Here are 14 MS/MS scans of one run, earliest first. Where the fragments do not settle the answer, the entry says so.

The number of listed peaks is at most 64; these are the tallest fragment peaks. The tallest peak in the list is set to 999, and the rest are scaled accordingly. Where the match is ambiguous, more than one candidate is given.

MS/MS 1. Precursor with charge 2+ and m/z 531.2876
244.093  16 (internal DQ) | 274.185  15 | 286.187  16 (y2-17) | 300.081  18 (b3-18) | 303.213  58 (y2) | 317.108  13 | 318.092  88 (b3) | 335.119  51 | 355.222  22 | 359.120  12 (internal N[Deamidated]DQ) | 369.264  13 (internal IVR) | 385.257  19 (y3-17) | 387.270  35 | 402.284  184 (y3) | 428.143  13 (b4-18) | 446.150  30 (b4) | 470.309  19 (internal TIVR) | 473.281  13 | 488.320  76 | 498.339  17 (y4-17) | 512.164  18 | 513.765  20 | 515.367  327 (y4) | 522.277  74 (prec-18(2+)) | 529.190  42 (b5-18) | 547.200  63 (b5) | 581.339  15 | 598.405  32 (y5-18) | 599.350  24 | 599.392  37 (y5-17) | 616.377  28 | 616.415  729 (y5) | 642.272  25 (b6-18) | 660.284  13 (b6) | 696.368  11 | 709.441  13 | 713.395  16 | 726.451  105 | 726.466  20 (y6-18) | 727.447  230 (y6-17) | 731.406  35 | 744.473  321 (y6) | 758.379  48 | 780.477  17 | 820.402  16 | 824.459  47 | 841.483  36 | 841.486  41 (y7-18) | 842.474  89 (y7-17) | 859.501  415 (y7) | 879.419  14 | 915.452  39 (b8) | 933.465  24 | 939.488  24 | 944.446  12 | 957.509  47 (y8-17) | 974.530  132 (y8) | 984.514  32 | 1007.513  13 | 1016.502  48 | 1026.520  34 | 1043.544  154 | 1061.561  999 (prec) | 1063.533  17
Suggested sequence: SN[Deamidated]DQTIVRK
Match confidence: 0.99
Precursor mass error: +8.8 ppm
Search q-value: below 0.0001
Protein match: T9SS C-terminal target domain-containing protein (D1632_10965, A0A3M7LF37)
Protein's organism: Chryseobacterium nematophagum

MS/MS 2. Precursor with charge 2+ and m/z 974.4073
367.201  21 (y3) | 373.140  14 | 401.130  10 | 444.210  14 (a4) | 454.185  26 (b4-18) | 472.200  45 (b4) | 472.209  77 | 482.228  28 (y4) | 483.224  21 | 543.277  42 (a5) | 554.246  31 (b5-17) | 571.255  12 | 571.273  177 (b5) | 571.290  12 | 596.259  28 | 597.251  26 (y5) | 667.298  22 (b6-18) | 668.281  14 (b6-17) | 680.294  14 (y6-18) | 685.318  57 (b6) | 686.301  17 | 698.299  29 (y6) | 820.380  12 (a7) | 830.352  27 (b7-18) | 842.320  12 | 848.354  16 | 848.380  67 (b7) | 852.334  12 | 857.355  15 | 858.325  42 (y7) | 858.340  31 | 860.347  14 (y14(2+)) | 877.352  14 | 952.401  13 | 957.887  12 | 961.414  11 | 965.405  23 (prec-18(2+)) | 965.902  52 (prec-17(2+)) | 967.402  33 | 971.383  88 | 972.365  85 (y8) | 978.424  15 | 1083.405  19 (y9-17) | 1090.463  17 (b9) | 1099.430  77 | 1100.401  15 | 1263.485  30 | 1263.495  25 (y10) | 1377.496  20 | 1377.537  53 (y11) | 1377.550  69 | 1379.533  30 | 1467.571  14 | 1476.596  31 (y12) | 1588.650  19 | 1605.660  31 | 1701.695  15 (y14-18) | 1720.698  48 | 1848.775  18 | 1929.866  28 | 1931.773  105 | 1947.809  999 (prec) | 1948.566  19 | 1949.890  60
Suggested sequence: VEDQVNYQNC[Carbamidomethyl]TDN[Deamidated]GYK
Match confidence: 0.98
Precursor mass error: +2.5 ppm

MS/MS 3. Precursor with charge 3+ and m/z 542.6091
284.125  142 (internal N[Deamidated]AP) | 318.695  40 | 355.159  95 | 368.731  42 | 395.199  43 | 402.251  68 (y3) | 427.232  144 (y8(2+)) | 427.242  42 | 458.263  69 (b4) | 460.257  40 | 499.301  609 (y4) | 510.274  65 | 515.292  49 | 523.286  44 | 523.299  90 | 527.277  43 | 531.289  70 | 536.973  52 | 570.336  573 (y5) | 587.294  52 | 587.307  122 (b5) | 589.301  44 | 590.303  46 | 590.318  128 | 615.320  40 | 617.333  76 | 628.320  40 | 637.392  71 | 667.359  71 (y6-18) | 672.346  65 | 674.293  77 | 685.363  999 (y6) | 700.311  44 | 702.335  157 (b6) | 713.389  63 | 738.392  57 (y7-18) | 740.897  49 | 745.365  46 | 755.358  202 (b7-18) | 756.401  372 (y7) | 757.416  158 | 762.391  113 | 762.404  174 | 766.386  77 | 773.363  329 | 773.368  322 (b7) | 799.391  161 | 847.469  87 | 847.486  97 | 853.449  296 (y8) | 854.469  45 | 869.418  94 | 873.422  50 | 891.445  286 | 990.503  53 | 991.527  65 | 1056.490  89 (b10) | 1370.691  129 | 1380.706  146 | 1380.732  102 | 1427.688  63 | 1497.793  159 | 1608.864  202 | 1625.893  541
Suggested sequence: TEKVEN[Deamidated]APADAPNIR
Match confidence: 0.99
Precursor mass error: -0.1 ppm
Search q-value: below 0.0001
Protein match: DUF4377 domain-containing protein (D1632_13640, A0A3M7LC77)
Protein's organism: Chryseobacterium nematophagum

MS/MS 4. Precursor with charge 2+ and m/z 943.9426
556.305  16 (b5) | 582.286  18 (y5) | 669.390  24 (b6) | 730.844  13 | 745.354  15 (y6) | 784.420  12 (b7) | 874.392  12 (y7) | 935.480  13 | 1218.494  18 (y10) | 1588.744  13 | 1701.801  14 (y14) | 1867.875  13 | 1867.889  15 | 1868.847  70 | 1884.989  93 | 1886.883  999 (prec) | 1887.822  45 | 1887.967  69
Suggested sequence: NAIEKIDNDQ[Deamidated]YYGQSK
Match confidence: 0.85
Precursor mass error: +0.7 ppm
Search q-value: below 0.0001

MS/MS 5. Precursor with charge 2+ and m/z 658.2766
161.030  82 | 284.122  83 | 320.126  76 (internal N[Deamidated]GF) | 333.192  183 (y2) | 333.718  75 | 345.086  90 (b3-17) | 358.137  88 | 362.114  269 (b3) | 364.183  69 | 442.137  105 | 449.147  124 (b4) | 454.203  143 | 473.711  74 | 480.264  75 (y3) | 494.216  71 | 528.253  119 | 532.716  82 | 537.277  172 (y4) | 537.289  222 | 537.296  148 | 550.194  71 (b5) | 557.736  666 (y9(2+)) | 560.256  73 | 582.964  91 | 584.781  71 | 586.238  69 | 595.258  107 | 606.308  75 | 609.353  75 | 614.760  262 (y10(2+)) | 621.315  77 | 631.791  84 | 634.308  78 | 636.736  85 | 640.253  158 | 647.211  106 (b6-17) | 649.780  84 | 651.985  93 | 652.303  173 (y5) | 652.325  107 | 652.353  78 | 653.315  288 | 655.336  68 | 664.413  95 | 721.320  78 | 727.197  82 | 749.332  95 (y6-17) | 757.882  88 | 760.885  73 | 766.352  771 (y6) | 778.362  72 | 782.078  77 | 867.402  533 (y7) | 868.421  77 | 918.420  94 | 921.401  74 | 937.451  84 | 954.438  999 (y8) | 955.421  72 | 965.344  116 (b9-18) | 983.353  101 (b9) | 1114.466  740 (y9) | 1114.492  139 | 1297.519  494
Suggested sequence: SNC[Carbamidomethyl]STNN[Deamidated]GFWK
Match confidence: 0.95
Precursor mass error: +6.6 ppm
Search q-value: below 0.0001

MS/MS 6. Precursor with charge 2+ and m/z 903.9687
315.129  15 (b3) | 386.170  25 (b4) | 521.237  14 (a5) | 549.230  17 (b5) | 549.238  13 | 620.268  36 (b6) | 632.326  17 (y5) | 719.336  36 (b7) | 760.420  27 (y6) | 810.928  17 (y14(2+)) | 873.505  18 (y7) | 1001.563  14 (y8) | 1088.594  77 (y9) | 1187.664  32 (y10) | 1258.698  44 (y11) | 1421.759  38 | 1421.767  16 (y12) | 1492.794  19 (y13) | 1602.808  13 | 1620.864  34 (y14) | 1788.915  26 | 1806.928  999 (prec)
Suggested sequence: ADQAYAVSQLKQ[Deamidated]ENIK
Match confidence: 0.65
Other contenders: ADQAYAVSQLKQEN[Deamidated]IK, probability 0.30
The fragments leave the site open.
Protein match: Teneurin-like YD-shell domain-containing protein (D1632_10710, A0A3M7LBY0)
Protein's organism: Chryseobacterium nematophagum

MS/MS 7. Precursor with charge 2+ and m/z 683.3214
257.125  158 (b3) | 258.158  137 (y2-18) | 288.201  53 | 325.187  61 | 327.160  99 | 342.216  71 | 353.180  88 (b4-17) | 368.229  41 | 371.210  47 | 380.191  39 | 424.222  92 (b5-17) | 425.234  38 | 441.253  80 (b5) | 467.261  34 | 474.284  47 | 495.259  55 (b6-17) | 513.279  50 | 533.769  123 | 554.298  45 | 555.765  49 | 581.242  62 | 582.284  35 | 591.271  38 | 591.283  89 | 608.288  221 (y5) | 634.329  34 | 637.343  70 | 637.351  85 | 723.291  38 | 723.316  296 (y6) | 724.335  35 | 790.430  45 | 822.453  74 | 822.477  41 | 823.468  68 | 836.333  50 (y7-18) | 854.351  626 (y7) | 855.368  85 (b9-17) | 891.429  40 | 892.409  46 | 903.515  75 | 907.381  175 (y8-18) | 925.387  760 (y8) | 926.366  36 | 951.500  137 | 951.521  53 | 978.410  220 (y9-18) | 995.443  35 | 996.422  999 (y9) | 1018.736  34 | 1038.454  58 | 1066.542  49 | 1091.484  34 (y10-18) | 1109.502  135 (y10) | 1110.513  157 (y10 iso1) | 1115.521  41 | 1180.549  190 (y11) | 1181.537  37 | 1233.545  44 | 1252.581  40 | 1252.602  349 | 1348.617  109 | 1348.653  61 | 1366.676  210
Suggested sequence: ANALAAMN[Deamidated]NSMTR
Match confidence: 0.95
Precursor mass error: +7.7 ppm
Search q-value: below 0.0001

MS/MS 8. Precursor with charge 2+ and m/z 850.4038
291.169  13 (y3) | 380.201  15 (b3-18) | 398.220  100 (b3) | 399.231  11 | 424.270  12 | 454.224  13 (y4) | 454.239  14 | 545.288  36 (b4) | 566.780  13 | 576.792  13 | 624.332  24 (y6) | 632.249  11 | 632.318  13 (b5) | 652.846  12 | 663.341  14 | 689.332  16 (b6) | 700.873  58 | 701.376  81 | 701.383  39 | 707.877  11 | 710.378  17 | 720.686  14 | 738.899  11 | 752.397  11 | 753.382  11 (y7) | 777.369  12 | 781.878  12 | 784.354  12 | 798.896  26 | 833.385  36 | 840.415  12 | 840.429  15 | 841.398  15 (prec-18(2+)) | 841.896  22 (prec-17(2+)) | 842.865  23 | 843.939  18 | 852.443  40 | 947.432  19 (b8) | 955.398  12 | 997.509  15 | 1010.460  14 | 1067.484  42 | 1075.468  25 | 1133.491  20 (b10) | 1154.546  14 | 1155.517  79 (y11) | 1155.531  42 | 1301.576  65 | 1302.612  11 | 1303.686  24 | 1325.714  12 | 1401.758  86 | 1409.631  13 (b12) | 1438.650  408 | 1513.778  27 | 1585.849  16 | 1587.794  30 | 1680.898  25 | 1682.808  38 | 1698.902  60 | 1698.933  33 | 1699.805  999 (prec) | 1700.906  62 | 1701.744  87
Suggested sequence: FIHFSGEEQ[Deamidated]GLYGSK
Match confidence: 0.85
Precursor mass error: +2.4 ppm
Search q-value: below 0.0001

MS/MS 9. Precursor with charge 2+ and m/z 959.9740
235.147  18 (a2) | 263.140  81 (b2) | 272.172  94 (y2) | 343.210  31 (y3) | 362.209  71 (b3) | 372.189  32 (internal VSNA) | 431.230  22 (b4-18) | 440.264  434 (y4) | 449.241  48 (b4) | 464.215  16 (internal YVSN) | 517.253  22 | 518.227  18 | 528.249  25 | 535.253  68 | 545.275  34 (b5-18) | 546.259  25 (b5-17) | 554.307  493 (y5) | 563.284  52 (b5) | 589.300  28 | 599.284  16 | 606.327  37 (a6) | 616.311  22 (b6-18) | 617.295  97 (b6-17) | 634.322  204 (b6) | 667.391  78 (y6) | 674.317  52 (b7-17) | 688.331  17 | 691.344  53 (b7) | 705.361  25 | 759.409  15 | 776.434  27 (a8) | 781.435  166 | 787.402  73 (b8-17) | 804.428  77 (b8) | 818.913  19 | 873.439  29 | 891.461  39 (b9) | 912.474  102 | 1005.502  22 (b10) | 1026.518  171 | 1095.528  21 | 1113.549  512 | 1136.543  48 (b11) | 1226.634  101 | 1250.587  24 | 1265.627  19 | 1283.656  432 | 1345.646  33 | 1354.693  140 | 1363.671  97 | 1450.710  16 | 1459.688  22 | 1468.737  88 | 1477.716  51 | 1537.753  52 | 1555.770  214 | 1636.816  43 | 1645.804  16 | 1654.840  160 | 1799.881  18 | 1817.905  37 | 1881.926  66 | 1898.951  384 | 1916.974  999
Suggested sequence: VYVSNAGLSNMN[Deamidated]INPAPR with an M+1 precursor
Match confidence: 0.85
Protein match: Uncharacterized protein (D1632_06705, A0A3M7L999)
Protein's organism: Chryseobacterium nematophagum

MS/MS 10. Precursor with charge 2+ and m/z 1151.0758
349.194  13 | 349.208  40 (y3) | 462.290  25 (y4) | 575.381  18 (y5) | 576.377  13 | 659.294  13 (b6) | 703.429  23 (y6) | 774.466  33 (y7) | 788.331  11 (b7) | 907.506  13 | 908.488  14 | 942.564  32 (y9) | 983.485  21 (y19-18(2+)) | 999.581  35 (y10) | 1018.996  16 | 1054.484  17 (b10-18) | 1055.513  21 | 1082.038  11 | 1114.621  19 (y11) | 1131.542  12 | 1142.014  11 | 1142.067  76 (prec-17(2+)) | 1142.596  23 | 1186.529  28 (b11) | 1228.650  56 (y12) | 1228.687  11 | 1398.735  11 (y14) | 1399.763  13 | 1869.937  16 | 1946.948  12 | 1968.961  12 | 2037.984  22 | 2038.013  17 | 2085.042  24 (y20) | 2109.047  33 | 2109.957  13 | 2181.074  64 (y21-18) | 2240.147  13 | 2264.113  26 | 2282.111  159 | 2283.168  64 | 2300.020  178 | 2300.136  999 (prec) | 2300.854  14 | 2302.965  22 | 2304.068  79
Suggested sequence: TNTINDENGINN[Deamidated]GPAAQLITTK with an M+1 precursor
Match confidence: 0.90
Protein match: Thiol-activated cytolysin (D1632_04095, A0A3M7LHV7)
Protein's organism: Chryseobacterium nematophagum

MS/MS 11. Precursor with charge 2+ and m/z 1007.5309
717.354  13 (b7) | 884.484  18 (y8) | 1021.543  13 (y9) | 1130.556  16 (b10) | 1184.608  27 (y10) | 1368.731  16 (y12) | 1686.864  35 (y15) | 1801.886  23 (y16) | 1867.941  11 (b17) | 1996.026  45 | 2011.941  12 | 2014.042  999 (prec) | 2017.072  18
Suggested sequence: VIDNGFAIYHGPINQ[Deamidated]NLK
Match confidence: 0.40
Other contenders: VIDNGFAIYHGPIN[Deamidated]QNLK, probability 0.25; VIDNGFAIYHGPINQN[Deamidated]LK, probability 0.20
The fragments leave the site open.
Protein match: 1-phosphatidylinositol phosphodiesterase (D1632_04085, A0A3M7LGE2)
Protein's organism: Chryseobacterium nematophagum

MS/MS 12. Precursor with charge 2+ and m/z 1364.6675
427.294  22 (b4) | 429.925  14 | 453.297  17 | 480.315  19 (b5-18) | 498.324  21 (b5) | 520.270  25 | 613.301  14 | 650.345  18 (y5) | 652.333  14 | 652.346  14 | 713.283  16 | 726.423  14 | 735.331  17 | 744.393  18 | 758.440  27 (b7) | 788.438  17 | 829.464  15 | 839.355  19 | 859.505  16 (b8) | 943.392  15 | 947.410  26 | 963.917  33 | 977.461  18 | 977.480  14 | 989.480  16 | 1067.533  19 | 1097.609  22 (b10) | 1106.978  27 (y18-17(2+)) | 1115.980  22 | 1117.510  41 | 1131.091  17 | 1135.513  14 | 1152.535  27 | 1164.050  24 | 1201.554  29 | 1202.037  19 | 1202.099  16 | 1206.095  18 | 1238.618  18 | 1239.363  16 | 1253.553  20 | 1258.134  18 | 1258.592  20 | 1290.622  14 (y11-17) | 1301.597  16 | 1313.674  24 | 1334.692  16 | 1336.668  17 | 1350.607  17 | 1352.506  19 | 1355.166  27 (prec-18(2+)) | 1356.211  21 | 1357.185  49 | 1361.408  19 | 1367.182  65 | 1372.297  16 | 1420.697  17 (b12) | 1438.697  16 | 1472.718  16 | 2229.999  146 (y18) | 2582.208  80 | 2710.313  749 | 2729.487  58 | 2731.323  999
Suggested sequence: TLIVAPYTTHC[Carbamidomethyl]YSPFPTQC[Carbamidomethyl]LMVK with an M+1 precursor
Match confidence: 0.30
Other contenders: TLIVAPYTTHC[Carbamidomethyl]YSPFPTQ[Deamidated]C[Carbamidomethyl]LMVK, probability 0.25
The 1 Da shift has two readings: isotope or deamidation.

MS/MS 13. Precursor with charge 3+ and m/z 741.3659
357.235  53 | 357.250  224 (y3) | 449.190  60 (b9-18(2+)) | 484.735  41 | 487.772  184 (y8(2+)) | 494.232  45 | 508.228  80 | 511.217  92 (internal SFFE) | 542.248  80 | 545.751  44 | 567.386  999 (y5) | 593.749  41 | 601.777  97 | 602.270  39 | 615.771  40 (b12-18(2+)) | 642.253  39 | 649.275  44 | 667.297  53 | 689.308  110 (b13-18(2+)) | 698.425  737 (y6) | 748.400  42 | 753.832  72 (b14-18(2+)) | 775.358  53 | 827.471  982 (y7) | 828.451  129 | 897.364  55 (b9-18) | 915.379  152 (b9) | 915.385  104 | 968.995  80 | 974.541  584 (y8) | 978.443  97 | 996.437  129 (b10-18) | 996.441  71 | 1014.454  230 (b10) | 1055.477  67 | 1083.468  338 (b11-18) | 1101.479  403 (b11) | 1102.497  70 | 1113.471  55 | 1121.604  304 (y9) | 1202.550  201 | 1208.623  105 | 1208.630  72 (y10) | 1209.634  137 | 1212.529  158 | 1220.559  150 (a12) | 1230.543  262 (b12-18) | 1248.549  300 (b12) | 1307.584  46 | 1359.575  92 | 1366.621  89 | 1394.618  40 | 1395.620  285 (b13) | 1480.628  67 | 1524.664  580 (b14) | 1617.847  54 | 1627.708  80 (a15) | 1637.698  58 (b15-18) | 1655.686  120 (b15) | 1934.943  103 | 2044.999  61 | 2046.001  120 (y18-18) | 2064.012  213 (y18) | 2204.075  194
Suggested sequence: ASQ[Deamidated]TQSHSSVSFFEMPLPIK
Match confidence: 0.50
Other contenders: ASQTQ[Deamidated]SHSSVSFFEMPLPIK, probability 0.40
The fragments leave the site open.
Protein match: Aminopeptidase N (D1632_13225, A0A3M7L965)
Protein's organism: Chryseobacterium nematophagum

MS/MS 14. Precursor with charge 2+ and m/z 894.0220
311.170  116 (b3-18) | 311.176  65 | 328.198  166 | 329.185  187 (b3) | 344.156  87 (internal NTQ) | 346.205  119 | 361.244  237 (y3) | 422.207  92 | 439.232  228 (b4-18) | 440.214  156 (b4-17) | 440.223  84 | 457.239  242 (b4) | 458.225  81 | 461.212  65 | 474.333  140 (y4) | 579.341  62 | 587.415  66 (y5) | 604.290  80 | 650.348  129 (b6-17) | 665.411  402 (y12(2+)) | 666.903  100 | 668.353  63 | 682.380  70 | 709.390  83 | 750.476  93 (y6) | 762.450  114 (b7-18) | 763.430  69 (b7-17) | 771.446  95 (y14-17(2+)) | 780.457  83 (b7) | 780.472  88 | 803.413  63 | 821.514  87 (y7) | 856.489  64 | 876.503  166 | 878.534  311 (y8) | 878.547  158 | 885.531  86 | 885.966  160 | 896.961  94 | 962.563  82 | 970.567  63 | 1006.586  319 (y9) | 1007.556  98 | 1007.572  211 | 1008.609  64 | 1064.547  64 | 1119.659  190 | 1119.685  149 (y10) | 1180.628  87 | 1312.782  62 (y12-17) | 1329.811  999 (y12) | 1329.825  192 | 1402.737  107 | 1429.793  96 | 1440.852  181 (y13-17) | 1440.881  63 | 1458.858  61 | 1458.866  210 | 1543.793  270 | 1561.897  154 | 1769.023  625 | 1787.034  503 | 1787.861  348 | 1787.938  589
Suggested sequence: INTQPLIQGAYLITIK with an M+1 precursor
Match confidence: 0.55
Other contenders: INTQ[Deamidated]PLIQGAYLITIK, probability 0.30
The 1 Da shift has two readings: isotope or deamidation.

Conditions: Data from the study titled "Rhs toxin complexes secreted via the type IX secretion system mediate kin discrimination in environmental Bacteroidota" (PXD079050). Derived from Chryseobacterium nematophagum. The study asks how Rhs toxin complexes (RtnA, RtnB, RtnC) of Chryseobacterium nematophagum are secreted and whether secretion depends on the type IX secretion system. Culture supernatant proteins (secretomes) from wild type and a T9SS mutant were compared by label-free proteomics, three replicates each. Sample details: material: culture supernatant (secreted proteins); genotype: wild type; time: overnight culture; extract: TCA precipitation. Peptides were generated by digestion with trypsin. The experiment used timsTOF HT as its mass spectrometer.